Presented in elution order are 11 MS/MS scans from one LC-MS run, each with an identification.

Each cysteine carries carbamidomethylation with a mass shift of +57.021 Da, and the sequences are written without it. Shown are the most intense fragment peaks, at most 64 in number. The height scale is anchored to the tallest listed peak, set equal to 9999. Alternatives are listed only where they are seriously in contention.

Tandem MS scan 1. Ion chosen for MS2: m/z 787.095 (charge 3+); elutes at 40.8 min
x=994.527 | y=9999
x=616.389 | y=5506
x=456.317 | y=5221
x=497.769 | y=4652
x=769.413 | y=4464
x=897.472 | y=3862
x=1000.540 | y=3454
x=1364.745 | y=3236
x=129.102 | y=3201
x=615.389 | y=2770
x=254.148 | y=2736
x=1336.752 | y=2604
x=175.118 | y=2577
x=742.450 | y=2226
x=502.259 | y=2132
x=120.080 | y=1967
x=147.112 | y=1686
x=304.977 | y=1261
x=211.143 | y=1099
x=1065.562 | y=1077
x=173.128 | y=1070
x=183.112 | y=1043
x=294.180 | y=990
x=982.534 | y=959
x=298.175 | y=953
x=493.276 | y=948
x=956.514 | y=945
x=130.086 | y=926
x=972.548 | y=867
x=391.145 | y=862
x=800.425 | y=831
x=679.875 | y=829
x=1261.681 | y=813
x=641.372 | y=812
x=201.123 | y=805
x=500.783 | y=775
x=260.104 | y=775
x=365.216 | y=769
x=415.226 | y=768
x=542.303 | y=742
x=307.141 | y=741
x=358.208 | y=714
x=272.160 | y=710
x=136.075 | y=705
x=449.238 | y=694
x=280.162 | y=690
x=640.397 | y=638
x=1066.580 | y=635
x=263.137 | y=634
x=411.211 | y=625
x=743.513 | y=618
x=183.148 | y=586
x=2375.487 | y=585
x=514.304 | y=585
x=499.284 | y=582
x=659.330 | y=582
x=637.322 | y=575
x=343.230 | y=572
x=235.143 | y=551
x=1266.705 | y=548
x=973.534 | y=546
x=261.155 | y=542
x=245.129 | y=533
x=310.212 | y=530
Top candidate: LSAVSSRPTTPPVAPPQAVSGPNK at M+1 99%
Monoisotopic mass: 2357.2703 Da
Explained intensity: 55%
Protein's organism: Mus musculus
Order taken from the database: L1-S2, V4-T10, P12-V13, Q17-V19
Labelled peaks:
- 147.112: y1+ +K
- 261.155: y2+ +N
- 358.208: y3+ +P
- 415.226: y4+ +G
- 502.259: y5+ +S
- 800.425: y8+ +QAV
- 897.472: y9+ +P
- 449.238: y9++
- 994.527: y10+ +P
- 497.769: y10++
- 1065.562: y11+ +A
- 1261.681: y13+ +PV
- 679.875: y14++ +P
- 201.123: b2+ +LS
- 272.160: b3+ +A
- 1000.540: b10+
- 500.783: b10++
- 1364.745: b14+
- 129.102: y1-H2O+
- 130.086: y1-NH3+
- 183.112: b2-H2O+
- 254.148: b3-H2O+
- 982.534: b10-H2O+
- 173.128: a2+
- 972.548: a10+
- 1336.752: a14+
- 294.180: int PPV
- 365.216: int PPVA
- 493.276: int PPQAV

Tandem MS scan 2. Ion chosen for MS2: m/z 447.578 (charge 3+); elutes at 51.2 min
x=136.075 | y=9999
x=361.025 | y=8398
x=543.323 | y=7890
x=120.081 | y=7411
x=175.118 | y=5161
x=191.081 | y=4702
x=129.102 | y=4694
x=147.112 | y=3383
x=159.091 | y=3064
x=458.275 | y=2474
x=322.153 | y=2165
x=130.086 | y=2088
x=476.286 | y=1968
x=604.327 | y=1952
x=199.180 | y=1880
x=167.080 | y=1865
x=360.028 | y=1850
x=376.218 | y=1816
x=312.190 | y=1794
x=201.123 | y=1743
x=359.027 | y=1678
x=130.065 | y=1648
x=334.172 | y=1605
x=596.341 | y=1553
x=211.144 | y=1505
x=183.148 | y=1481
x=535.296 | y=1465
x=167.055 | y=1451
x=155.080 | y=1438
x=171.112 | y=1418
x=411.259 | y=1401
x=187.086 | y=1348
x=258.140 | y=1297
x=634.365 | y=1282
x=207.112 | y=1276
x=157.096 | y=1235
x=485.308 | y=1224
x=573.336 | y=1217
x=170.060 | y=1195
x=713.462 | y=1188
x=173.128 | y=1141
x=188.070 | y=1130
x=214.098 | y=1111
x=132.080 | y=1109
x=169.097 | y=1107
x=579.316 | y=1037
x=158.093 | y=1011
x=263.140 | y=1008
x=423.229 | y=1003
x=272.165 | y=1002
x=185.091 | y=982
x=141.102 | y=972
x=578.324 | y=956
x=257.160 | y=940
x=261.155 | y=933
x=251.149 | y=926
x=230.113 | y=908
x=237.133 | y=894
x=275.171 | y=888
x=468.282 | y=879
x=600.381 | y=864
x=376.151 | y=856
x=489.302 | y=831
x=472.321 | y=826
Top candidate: KFLSPYDLTQK at M+1 99%
Monoisotopic mass: 1338.7184 Da
Explained intensity: 32%
Protein's organism: Mus musculus
Order taken from the database: K1-S4
Labelled peaks:
- 147.112: y1+ +K
- 275.171: y2+ +Q
- 376.218: y3+ +T
- 489.302: y4+ +L
- 604.327: y5+ +D
- 476.286: b4+
- 573.336: b5+ +P
- 129.102: y1-H2O+
- 130.086: y1-NH3+
- 257.160: y2-H2O+
- 458.275: b4-H2O+
- 376.151: int PYD
- 120.081: immonium F
- 136.075: immonium Y

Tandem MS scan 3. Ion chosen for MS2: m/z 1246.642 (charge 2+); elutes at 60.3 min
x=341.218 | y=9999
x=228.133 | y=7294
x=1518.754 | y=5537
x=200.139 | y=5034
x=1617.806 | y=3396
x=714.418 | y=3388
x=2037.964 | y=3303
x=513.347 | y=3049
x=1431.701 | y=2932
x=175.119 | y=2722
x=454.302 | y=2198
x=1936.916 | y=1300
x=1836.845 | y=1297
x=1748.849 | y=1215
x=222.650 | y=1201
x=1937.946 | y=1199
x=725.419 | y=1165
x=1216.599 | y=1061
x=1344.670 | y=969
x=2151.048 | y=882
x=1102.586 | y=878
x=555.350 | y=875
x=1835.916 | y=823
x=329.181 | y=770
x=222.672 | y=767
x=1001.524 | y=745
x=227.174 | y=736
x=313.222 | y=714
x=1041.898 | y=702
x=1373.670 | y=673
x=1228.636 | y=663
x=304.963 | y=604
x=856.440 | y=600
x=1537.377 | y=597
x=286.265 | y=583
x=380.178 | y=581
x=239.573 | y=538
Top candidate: NILITTSMVSSQNTATDSNPLKR at M+1 99%
Monoisotopic mass: 2490.2748 Da
Explained intensity: 86%
Protein's organism: Mus musculus
Order taken from the database: N1-I2, A15-D17, S18-N19, P20-K22
Labelled peaks:
- 175.119: y1+ +R
- 513.347: y4+ +PLK
- 714.418: y6+ +SN
- 1001.524: y9+ +ATD
- 1102.586: y10+ +T
- 1216.599: y11+ +N
- 1344.670: y12+ +Q
- 1431.701: y13+ +S
- 1518.754: y14+ +S
- 1617.806: y15+ +V
- 1748.849: y16+ +M
- 1835.916: y17+ +S
- 1936.916: y18+ +T
- 2037.964: y19+ +T
- 2151.048: y20+ +I
- 228.133: b2+ +NI
- 341.218: b3+ +L
- 454.302: b4+ +I
- 555.350: b5+ +T
- 725.419: b7-H2O+
- 856.440: b8-H2O+
- 200.139: a2+
- 313.222: a3+
- 227.174: int IL

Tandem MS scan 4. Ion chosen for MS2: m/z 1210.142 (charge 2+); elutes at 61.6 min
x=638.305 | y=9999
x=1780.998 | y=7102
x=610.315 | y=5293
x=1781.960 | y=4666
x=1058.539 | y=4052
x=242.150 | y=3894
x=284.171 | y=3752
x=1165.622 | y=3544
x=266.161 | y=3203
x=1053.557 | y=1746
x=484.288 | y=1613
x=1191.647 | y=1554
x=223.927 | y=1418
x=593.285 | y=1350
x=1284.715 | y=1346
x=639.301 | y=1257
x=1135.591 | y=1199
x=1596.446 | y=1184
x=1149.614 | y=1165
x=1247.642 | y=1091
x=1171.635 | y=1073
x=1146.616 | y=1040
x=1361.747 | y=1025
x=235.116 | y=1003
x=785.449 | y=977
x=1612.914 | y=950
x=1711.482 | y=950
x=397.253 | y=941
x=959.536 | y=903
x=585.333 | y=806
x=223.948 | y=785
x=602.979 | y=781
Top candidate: GLAMQHPATQVLIGTDSITSLHK at M+1 99%
Monoisotopic mass: 2417.2737 Da
Explained intensity: 67%
Protein's organism: Mus musculus
Order taken from the database: G1-A3, M4-Q5, P7-A8, T9-V11, G14-D16, S17-I18, H22-K23
Labelled peaks:
- 284.171: y2+ +HK
- 397.253: y3+ +L
- 484.288: y4+ +S
- 585.333: y5+ +T
- 785.449: y7+ +SI
- 1058.539: y10+ +GTD
- 1171.635: y11+ +I
- 1284.715: y12+ +L
- 1612.914: y15+ +TQV
- 1780.998: y17+ +PA
- 959.536: y18++ +H
- 242.150: b3+ +GLA
- 638.305: b6+ +MQH
- 1247.642: b12+
- 266.161: y2-H2O+
- 610.315: a6+
- 235.116: int HP

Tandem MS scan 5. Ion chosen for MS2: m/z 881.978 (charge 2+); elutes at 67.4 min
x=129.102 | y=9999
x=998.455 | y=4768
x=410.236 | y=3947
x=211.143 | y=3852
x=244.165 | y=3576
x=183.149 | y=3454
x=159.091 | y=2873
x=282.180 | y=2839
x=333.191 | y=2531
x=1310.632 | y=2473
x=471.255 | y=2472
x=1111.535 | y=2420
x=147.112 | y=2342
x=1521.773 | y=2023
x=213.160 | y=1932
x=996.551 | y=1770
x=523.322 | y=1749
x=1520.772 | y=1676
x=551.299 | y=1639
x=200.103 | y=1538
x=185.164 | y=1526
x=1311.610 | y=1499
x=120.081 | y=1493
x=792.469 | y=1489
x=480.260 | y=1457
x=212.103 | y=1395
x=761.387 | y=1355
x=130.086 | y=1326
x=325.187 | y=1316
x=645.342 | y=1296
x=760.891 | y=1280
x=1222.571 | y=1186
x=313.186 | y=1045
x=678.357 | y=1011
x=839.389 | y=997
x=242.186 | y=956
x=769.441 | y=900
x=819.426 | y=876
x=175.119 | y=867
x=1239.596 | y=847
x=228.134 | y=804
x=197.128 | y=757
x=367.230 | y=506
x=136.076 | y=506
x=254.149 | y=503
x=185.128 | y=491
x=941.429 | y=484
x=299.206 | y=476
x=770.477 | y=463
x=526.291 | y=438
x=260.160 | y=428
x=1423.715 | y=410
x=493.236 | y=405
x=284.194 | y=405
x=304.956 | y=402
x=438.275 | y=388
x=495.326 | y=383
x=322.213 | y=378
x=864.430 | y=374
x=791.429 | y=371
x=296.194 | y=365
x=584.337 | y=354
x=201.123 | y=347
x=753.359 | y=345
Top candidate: LKPLAQIGSTSDAFWK at M+1 99%
Monoisotopic mass: 1760.9461 Da
Explained intensity: 57%
Protein's organism: Mus musculus
Order taken from the database: L1-K2, S9-T10, S11-D12
Labelled peaks:
- 147.112: y1+ +K
- 333.191: y2+ +W
- 480.260: y3+ +F
- 551.299: y4+ +A
- 753.359: y6+ +SD
- 941.429: y8+ +ST
- 998.455: y9+ +G
- 1111.535: y10+ +I
- 1239.596: y11+ +Q
- 1310.632: y12+ +A
- 1423.715: y13+ +L
- 1520.772: y14+ +P
- 760.891: y14++
- 242.186: b2+ +LK
- 129.102: y1-H2O+
- 130.086: y1-NH3+
- 1222.571: y11-NH3+
- 322.213: b3-NH3+
- 282.180: int PLA
- 313.186: int LAQ
- 410.236: int PLAQ
- 523.322: int PLAQI
- 120.081: immonium F
- 159.091: immonium W
- 761.387: y14++ 13C
- 1521.773: y14+ 13C

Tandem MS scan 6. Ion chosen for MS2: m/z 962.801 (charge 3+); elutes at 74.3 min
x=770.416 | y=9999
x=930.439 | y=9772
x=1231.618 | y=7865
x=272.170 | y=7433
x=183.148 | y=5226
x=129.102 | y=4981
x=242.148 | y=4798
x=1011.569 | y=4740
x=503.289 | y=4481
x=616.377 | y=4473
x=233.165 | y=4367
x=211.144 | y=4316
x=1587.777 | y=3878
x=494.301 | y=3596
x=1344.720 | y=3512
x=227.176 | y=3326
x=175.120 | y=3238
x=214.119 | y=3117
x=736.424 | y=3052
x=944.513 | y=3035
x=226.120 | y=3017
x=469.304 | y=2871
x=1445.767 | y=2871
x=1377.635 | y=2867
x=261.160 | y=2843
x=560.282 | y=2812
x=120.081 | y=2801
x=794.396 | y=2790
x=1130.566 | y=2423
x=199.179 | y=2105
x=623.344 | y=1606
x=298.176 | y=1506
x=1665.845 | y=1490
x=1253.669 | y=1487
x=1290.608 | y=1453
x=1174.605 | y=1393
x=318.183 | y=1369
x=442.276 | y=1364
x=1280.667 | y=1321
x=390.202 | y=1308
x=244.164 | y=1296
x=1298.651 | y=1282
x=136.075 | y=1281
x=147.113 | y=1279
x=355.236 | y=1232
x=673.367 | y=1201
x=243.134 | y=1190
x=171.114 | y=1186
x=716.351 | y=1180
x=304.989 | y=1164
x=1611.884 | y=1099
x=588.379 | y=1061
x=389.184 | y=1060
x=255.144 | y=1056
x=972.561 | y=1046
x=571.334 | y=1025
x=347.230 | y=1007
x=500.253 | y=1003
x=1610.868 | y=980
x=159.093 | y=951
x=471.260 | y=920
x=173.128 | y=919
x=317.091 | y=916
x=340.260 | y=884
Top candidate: LQIASGPQEMSGVPLSCSICPLSSNPR at M+1 90%
Monoisotopic mass: 2884.3881 Da
Explained intensity: 35%
Protein's organism: Mus musculus
Order taken from the database: L1-Q2, A4-V13, P14-L15, S18-I19, S23-N25
Labelled peaks:
- 175.120: y1+ +R
- 272.170: y2+ +P
- 560.282: y5+ +SSN
- 673.367: y6+ +L
- 770.416: y7+ +P
- 930.439: y8+ +C
- 1130.566: y10+ +SI
- 1290.608: y11+ +C
- 1377.635: y12+ +S
- 1587.777: y14+ +PL
- 794.396: y14++
- 242.148: b2+ +LQ
- 355.236: b3+ +I
- 1298.651: b13+
- 255.144: y2-NH3+
- 298.176: int PLS

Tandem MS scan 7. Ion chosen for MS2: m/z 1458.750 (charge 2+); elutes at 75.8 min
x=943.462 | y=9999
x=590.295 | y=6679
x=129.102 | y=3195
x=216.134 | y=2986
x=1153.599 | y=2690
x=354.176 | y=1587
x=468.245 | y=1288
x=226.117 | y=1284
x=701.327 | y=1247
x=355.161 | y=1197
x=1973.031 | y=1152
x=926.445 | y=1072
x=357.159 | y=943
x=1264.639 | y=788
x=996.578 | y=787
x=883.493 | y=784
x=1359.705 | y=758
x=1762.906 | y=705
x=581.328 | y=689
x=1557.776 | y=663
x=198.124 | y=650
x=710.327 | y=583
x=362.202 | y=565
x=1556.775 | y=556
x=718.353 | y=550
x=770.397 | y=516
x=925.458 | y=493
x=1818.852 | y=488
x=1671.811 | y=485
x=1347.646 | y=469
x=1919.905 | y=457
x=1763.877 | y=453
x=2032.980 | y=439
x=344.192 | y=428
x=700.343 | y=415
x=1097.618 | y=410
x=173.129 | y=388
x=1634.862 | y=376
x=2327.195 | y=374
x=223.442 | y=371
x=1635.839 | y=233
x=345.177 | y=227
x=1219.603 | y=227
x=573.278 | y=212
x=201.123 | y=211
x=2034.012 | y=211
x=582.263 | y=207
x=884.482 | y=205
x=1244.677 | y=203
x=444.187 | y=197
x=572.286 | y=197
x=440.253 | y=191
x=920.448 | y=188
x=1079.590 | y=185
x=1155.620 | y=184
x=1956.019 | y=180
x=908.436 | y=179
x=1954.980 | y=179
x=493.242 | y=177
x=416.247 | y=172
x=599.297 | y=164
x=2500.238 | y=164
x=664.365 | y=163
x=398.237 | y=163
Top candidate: SLSKPQEILTFDFQQPIPQQPMQSK at M+1 99%
Monoisotopic mass: 2914.4899 Da
Explained intensity: 93%
Protein's organism: Mus musculus
Order taken from the database: S1-L2, S3-K4, P5-E7, F13-Q14, P16-I17, P18-Q19, Q23-K25
Labelled peaks:
- 362.202: y3+ +QSK
- 493.242: y4+ +M
- 590.295: y5+ +P
- 718.353: y6+ +Q
- 943.462: y8+ +PQ
- 1153.599: y10+ +PI
- 1556.775: y13+ +FQQ
- 1671.811: y14+ +D
- 1818.852: y15+ +F
- 1919.905: y16+ +T
- 2032.980: y17+ +L
- 2500.238: y21+
- 201.123: b2+ +SL
- 416.247: b4+ +SK
- 770.397: b7+ +PQE
- 883.493: b8+ +I
- 996.578: b9+ +L
- 1097.618: b10+ +T
- 1244.677: b11+ +F
- 1359.705: b12+ +D
- 1634.862: b14+ +FQ
- 1762.906: b15+ +Q
- 1973.031: b17+ +PI
- 129.102: y1-H2O+
- 216.134: y2-H2O+
- 344.192: y3-H2O+
- 345.177: y3-NH3+
- 572.286: y5-H2O+
- 573.278: y5-NH3+
- 700.343: y6-H2O+
- 701.327: y6-NH3+
- 925.458: y8-H2O+
- 926.445: y8-NH3+
- 1264.639: y11-NH3+
- 398.237: b4-H2O+
- 1079.590: b10-H2O+
- 1956.019: b17-NH3+
- 173.129: a2+
- 198.124: int PQ-CO
- 226.117: int PQ
- 354.176: int QQP
- 355.161: int PQE
- 357.159: int QPM
- 444.187: int PMQS
- 468.245: int PQEI
- 581.328: int PQEIL
- 710.327: int PQQPMQ
- 1557.776: y13+ 13C

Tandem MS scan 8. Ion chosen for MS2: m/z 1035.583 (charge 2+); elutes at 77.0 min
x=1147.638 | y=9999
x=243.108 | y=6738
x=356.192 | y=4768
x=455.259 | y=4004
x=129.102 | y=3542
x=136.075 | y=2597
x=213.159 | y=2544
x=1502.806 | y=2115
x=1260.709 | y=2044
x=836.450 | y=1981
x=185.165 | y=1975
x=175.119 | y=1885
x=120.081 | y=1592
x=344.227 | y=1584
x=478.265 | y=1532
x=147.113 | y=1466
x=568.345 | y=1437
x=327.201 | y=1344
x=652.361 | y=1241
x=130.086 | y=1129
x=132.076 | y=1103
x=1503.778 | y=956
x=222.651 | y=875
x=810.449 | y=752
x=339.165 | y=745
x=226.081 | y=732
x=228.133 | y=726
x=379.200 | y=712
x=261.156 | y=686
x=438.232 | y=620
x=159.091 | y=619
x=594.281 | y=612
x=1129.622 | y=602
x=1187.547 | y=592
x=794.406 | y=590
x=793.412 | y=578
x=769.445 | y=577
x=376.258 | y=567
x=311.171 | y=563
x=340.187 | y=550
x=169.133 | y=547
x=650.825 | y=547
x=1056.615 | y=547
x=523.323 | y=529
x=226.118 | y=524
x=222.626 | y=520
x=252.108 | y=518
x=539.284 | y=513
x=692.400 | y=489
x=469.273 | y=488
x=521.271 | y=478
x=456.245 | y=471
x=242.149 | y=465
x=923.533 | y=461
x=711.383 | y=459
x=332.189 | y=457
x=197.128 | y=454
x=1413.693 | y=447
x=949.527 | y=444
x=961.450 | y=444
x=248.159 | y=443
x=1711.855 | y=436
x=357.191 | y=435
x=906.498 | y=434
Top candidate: VLNQINQLPTLGSTIVMTK 99%
Monoisotopic mass: 2069.1555 Da
Explained intensity: 67%
Protein's organism: Mus musculus
Order taken from the database: V1-L2, N6-Q7, P9-T10, G12-S13, T14-I15
Labelled peaks:
- 147.113: y1+ +K
- 248.159: y2+ +T
- 379.200: y3+ +M
- 478.265: y4+ +V
- 692.400: y6+ +TI
- 836.450: y8+ +GS
- 949.527: y9+ +L
- 1147.638: y11+ +PT
- 1260.709: y12+ +L
- 1502.806: y14+ +NQ
- 213.159: b2+ +VL
- 327.201: b3+ +N
- 455.259: b4+ +Q
- 568.345: b5+ +I
- 810.449: b7+ +NQ
- 923.533: b8+ +L
- 129.102: y1-H2O+
- 130.086: y1-NH3+
- 1129.622: y11-H2O+
- 438.232: b4-NH3+
- 793.412: b7-NH3+
- 906.498: b8-NH3+
- 185.165: a2+
- 228.133: int LN
- 242.149: int QI
- 243.108: int NQ
- 356.192: int LNQ
- 456.245: int PTLGS
- 469.273: int LNQI

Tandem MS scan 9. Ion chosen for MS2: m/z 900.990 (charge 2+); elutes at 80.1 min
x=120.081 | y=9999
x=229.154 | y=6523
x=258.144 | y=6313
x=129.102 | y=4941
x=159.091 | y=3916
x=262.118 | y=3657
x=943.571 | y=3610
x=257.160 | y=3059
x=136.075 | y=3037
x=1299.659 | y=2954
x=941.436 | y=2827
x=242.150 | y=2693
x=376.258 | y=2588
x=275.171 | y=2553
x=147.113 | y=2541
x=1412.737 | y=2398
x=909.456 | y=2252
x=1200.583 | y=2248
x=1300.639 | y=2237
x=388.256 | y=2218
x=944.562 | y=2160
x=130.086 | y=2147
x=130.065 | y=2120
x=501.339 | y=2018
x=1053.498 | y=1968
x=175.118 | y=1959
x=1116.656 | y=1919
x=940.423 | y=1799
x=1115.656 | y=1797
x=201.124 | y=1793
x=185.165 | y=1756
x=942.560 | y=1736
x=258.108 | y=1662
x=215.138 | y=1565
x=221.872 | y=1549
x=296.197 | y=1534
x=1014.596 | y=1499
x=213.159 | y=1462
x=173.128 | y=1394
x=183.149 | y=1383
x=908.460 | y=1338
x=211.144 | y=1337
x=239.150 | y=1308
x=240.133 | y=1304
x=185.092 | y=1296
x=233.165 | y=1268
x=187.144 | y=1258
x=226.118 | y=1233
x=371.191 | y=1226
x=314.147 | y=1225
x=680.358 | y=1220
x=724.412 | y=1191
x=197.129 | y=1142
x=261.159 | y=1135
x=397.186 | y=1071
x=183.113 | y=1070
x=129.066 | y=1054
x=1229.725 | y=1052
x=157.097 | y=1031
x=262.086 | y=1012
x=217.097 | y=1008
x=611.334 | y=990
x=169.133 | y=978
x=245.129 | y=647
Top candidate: FNADQLNHLFVLIQK at M+1 99%
Monoisotopic mass: 1798.9730 Da
Explained intensity: 38%
Protein's organism: Mus musculus
Order taken from the database: F1-N2, A3-H8
Labelled peaks:
- 147.113: y1+ +K
- 275.171: y2+ +Q
- 388.256: y3+ +I
- 501.339: y4+ +L
- 262.118: b2+ +FN
- 940.423: b8+
- 1053.498: b9+ +L
- 1200.583: b10+ +F
- 1299.659: b11+ +V
- 1412.737: b12+ +L
- 129.102: y1-H2O+
- 130.086: y1-NH3+
- 257.160: y2-H2O+
- 258.144: y2-NH3+
- 120.081: immonium F

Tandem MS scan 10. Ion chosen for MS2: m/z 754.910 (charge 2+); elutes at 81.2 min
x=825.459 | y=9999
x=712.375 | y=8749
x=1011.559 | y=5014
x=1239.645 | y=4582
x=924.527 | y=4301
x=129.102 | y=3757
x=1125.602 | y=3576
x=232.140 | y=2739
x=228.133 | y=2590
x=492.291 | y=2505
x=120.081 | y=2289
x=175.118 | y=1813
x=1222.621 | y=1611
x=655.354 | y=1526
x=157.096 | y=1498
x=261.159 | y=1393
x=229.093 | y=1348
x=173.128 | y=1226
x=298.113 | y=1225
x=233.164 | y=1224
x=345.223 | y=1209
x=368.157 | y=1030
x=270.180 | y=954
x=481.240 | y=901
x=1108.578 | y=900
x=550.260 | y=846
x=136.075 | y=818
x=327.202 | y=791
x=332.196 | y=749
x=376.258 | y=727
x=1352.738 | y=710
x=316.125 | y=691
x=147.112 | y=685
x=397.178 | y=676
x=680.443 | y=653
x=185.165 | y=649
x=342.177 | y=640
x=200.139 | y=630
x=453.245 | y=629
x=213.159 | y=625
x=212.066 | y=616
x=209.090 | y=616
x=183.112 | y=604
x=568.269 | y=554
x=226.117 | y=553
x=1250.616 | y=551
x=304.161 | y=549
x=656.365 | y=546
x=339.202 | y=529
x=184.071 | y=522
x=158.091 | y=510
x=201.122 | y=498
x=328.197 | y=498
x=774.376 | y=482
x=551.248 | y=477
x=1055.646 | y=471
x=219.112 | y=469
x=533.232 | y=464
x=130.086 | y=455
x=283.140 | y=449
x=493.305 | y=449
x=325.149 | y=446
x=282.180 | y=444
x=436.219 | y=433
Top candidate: GVINNSVLGYFIGR 99%
Monoisotopic mass: 1507.8147 Da
Explained intensity: 81%
Protein's organism: Mus musculus
Order taken from the database: G1-V2
Labelled peaks:
- 175.118: y1+ +R
- 232.140: y2+ +G
- 345.223: y3+ +I
- 492.291: y4+ +F
- 655.354: y5+ +Y
- 712.375: y6+ +G
- 825.459: y7+ +L
- 924.527: y8+ +V
- 1011.559: y9+ +S
- 1125.602: y10+ +N
- 1239.645: y11+ +N
- 1352.738: y12+ +I
- 157.096: b2+ +GV
- 270.180: b3+ +I
- 158.091: y1-NH3+
- 328.197: y3-NH3+
- 1108.578: y10-NH3+
- 1222.621: y11-NH3+
- 481.240: b5-NH3+
- 568.269: b6-NH3+
- 129.102: a2+
- 185.165: int VI-CO
- 200.139: int IN-CO
- 213.159: int VI
- 228.133: int IN
- 229.093: int NN
- 233.164: int FI-CO
- 261.159: int FI
- 298.113: int NNS-H2O
- 316.125: int NNS
- 327.202: int VIN
- 342.177: int INN
- 368.157: int GYF
- 120.081: immonium F
- 136.075: immonium Y

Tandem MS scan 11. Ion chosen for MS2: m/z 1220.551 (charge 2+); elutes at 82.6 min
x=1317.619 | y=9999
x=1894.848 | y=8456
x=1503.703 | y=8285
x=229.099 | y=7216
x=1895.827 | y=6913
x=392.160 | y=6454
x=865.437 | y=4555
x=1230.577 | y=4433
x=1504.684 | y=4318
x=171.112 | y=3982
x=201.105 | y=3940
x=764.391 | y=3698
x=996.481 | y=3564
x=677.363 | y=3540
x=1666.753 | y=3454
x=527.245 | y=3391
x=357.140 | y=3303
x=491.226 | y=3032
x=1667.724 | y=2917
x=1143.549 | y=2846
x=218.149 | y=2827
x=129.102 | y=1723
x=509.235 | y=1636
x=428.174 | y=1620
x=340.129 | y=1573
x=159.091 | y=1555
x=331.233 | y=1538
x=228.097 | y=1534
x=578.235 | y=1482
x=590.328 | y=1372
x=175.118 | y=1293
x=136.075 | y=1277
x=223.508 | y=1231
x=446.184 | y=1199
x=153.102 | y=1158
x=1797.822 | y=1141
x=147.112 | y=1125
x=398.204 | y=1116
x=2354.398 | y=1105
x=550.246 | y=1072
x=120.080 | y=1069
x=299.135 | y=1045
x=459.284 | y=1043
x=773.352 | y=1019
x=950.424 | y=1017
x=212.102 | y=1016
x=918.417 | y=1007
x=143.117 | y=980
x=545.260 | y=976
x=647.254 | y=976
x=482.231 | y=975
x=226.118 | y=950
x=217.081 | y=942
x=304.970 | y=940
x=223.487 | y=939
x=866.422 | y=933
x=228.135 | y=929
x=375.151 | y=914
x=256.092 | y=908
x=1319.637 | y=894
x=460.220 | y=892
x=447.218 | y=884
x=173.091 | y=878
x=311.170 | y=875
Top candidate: VATGSEPMYWSSFMTSSMQLAK at M+1 99%
Monoisotopic mass: 2438.0956 Da
Explained intensity: 69%
Protein's organism: Mus musculus
Order taken from the database: V1-A2, T3-E6
Labelled peaks:
- 147.112: y1+ +K
- 218.149: y2+ +A
- 331.233: y3+ +L
- 459.284: y4+ +Q
- 590.328: y5+ +M
- 677.363: y6+ +S
- 764.391: y7+ +S
- 865.437: y8+ +T
- 996.481: y9+ +M
- 1143.549: y10+ +F
- 1230.577: y11+ +S
- 1317.619: y12+ +S
- 1503.703: y13+ +W
- 1666.753: y14+ +Y
- 1797.822: y15+ +M
- 1894.848: y16+ +P
- 171.112: b2+ +VA
- 545.260: b6+
- 773.352: b8+ +PM
- 129.102: y1-H2O+
- 153.102: b2-H2O+
- 311.170: b4-H2O+
- 398.204: b5-H2O+
- 527.245: b6-H2O+
- 918.417: b9-H2O+
- 143.117: a2+
- 173.091: int AT
- 201.105: int PM-CO
- 217.081: int SE
- 229.099: int PM
- 375.151: int TGSE
- 392.160: int PMY
- 460.220: int SMQL
- 120.080: immonium F
- 136.075: immonium Y
- 159.091: immonium W

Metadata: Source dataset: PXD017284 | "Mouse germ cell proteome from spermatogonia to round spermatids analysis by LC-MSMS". The sample originates from Mus musculus. Sample details: material: male germ cells; fraction: fraction 5. The proteins underwent trypsin digestion. MS2 spectra: HCD, acquired on Q Exactive HF.